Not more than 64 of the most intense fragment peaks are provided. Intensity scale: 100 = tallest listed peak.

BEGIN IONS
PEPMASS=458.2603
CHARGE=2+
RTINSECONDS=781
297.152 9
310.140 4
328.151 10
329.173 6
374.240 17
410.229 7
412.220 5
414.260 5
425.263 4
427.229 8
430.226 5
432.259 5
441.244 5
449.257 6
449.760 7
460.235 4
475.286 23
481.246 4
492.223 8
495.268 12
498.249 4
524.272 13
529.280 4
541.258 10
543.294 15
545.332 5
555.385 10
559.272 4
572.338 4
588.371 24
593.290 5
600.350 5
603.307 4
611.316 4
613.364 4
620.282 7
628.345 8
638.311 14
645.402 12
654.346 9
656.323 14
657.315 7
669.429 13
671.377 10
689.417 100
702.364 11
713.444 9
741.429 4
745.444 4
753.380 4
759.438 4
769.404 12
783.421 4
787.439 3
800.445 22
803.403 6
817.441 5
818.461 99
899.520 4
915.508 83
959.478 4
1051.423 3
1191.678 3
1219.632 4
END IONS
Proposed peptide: PETLTNLK, very high, 99%
PTMs: none
Formula: C40H70N10O14
Monoisotopic mass: 914.5073 Da
Error: -1.4 ppm
Backbone bonds with an ion: 7 of 7
Source protein: Very-long-chain (3R)-3-hydroxyacyl-CoA dehydratase 3 (Hacd3, Q8K2C9)
Protein positions: 139-146
Organism: Mus musculus
Cleavage: one end was not made by the enzyme
Residues whose order the peaks leave open: none
Fragment matches: {"y3": 374.240, "y4": 475.286, "y5": 588.371, "y6": 689.417, "y7": 818.461, "b3": 328.151, "b6": 656.323, "b7": 769.404, "y7-H2O": 800.445, "b3-H2O": 310.140, "b5-H2O": 524.272, "b6-H2O": 638.311, "precursor-H2O^2": 449.257, "precursor": 915.508, "TLTN internal": 430.226}

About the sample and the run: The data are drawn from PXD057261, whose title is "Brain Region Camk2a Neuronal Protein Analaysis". The origin of the sample is Mus musculus. The sample: extract: BONCAT-labelled protein enrichment (DBCO beads). Proteins were cut into peptides with trypsin. The experiment used timsTOF Pro as its mass spectrometer.